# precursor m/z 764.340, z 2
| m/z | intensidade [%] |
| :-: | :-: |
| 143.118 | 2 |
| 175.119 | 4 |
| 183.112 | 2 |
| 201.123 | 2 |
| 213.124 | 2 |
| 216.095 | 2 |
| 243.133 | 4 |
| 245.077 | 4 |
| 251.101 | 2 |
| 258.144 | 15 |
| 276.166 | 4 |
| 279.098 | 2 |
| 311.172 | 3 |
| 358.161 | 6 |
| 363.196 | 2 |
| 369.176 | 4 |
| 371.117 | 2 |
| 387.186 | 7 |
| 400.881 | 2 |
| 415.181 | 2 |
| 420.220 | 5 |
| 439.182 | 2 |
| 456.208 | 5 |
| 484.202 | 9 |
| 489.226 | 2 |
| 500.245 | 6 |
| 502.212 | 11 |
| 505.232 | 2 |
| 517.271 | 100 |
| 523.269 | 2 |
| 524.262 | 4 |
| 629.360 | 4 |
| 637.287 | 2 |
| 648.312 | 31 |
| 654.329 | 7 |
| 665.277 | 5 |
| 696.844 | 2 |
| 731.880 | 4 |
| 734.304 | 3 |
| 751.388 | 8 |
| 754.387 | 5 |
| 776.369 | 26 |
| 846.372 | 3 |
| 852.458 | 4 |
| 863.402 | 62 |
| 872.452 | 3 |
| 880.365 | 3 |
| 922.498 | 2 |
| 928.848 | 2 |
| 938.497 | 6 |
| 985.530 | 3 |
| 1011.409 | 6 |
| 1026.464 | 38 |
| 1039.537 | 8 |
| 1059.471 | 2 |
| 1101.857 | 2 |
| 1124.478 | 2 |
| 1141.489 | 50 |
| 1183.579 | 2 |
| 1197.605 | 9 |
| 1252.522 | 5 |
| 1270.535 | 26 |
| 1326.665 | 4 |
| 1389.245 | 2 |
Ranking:
1. SGLEDYSQMPGSTR (0.99)
PTMs: none
Formula: C62H98N18O25S
Theoretical neutral mass: 1526.6671 Da
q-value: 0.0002
Measured neutral mass: 1526.665 Da
Order not shown by the fragments: S1-L3
Annotated peaks: 175.119 [y1], 243.133 [LE internal], 245.077 [ED internal], 251.101 [YS internal], 258.144 [b3], 276.166 [y2], 279.098 [DY internal], 358.161 [LED internal], 363.196 [y3], 369.176 [b4-H2O], 387.186 [b4], 415.181 [GLED internal], 420.220 [y4], 484.202 [b5-H2O], 500.245 [y5-NH3], 502.212 [b5], 517.271 [y5], 648.312 [y6], 665.277 [b6], 734.304 [b7-H2O], 776.369 [y7], 846.372 [y8-NH3], 863.402 [y8], 880.365 [b8], 1011.409 [b9], 1026.464 [y9], 1141.489 [y10], 1252.522 [b12], 1270.535 [y11]

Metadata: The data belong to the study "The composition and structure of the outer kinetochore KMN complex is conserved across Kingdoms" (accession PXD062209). organism=Arabidopsis thaliana. The sample: material: cell suspension culture; extract: GSrhino affinity purification, on-bead digest. Peptides were produced with trypsin as the protease. The instrument was Q Exactive.